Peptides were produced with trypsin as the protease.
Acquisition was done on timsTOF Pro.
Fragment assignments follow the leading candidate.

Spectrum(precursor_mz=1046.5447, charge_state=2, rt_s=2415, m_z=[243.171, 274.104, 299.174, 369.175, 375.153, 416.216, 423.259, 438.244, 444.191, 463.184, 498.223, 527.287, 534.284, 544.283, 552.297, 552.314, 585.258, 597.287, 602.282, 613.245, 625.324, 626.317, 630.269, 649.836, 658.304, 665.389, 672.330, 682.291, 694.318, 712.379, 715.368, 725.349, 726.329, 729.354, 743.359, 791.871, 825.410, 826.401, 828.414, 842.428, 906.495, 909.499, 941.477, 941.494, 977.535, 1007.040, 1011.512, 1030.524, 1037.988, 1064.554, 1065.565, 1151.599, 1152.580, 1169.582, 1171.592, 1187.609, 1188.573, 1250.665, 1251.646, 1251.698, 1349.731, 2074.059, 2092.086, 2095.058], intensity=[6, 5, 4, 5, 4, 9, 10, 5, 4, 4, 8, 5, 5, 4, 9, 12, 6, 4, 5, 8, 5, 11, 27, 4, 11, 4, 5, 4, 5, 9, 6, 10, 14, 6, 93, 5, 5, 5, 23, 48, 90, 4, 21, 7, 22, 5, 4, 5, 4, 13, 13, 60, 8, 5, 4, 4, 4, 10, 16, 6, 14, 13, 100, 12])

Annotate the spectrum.
y2-NH3 (243.171), b4-H2O (369.175), y3 (423.259), b5-H2O (498.223), a6 (602.282), b6-NH3 (613.245), b6 (630.269), y5 (665.389), a7 (715.368), b7-H2O (725.349), b7-NH3 (726.329), b7 (743.359), b8 (842.428), y8 (906.495), b9 (941.494), y9 (977.535), y10 (1064.554), y10 isotope (1065.565), y11 (1151.599), b12-NH3 (1169.582), y12 (1250.665), y13 (1349.731), prec (2092.086)

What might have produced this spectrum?
- ALDSENIVVSSAPGSIEYLK, probability 99%

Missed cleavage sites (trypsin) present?
Missed sites: 0.